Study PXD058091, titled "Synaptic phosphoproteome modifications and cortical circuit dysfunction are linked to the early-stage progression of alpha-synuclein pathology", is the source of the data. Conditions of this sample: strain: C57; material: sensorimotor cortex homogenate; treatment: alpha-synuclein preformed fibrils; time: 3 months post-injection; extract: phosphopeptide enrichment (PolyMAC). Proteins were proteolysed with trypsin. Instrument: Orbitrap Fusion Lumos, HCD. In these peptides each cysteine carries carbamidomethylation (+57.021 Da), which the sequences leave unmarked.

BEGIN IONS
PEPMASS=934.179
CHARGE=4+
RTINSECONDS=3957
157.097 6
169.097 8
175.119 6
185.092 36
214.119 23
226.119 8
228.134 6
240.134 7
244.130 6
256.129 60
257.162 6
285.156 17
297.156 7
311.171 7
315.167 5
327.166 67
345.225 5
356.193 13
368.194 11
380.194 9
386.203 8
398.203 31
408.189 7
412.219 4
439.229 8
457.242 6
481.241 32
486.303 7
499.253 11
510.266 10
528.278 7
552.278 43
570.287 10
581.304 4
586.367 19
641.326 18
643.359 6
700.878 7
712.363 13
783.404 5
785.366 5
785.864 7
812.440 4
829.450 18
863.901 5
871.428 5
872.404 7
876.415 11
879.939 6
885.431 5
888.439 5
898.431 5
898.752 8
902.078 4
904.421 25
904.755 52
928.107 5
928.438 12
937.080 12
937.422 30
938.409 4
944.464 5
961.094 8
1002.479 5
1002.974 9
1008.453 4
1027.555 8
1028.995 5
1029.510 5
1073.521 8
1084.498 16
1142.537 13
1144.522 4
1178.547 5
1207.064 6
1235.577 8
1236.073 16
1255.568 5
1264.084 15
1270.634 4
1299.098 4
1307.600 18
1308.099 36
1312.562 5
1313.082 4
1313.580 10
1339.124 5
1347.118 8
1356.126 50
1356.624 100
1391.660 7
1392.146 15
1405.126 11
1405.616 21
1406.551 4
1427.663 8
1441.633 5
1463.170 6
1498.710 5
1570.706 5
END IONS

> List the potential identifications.
1) (ac)-AAAAATAAAAAAPSGGGGGGEEERLEEKS(ph)EDQDLQGLR (prob. 99%)

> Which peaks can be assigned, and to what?
  157.097 a2
  169.097 int AP
  175.119 y1
  185.092 b2
  214.119 int AAA
  226.119 int AAT-H2O
  228.134 a3
  240.134 int AAP
  244.130 int AAT
  256.129 b3
  285.156 int AAAA
  311.171 int AAAP
  315.167 int AAAT
  327.166 b4
  345.225 y3
  380.194 b5-H2O
  398.203 b5
  481.241 b6-H2O
  499.253 b6
  528.278 int EERL
  552.278 b7-H2O
  570.287 b7
  586.367 y5
  641.326 b8
  712.363 b9
  783.404 b10
  829.450 y7
  937.080 y26+++
  937.422 y26+++ isotope
  1073.521 y9
  1142.537 y10-H3PO4
  1178.547 y21-H3PO4++
  1207.064 y22-H3PO4++
  1235.577 y23-H3PO4++
  1236.073 y23-H3PO4++ isotope
  1264.084 y24-H3PO4++
  1270.634 y11-H3PO4
  1307.600 y25-H3PO4++
  1308.099 y25-H3PO4++ isotope
  1313.082 y24++
  1313.580 y24++ isotope
  1356.126 y26-H3PO4++
  1356.624 y26-H3PO4++ isotope
  1391.660 y27-H3PO4++
  1405.126 y26++
  1405.616 y26++ isotope

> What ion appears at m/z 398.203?
The ion observed at m/z 398.203 is b5. It represents the first 5 residues (AAAAA), charge 1+.

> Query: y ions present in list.
y1, y3, y5, y7, y9, y24 and y26.

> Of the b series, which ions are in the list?
b2, b3, b4, b5, b6, b7, b8, b9 and b10.